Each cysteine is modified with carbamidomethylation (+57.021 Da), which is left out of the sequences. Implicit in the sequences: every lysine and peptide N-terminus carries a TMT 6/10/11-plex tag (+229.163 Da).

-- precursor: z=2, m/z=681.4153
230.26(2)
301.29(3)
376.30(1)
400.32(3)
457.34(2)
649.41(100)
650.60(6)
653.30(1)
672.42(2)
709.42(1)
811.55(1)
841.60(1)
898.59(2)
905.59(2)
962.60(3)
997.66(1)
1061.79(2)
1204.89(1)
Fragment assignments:
  962.60 y7
  400.32 b2
  301.29 b1
  457.34 b3
  672.42 precursor-H2O++
  905.59 y6
  376.30 y1
Top candidate: AVGPVSVM[Oxidation]K - 90%
Elemental formula: C55[13C]8H110N12[15N]2O16S | Theoretical neutral mass: 1360.8154 Da | Backbone bonds with an ion: 4 of 8 | Source protein: Oligosaccharyl transferase complex (PAPYR_5328, A0ABQ8UNB0) | Protein positions: 74-82 | Species: Paratrimastix pyriformis | Precursor neutral mass: 1360.816 Da

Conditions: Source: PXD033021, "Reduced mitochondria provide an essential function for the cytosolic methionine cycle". Taxon: Paratrimastix pyriformis. Sample details: material: cells; tmt channels: differential centrifugation subcellular fractions (LOPIT). Peptides were generated by digestion with trypsin. Recorded with CID fragmentation (instrument: Orbitrap Fusion). Fragment m/z values are accurate only to about 0.5.